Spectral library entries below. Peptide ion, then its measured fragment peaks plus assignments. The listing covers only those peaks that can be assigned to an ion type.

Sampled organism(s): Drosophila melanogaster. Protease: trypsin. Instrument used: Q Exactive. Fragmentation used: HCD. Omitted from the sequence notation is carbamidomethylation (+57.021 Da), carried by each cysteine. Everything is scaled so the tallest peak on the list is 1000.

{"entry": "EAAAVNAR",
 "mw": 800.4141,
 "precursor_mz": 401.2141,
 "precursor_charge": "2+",
 "masses": [102.055,112.087,157.109,158.092,173.092,175.119,244.129,360.199,459.267,530.304,601.342],
 "heights": [42,56,27,131,25,1000,51,34,31,34,23],
 "assignment": ["a1","imm R-NH3","y1-H2O","y1-NH3","a2","y1","a3","y3","y4","y5","y6"]}
Conf.: 85%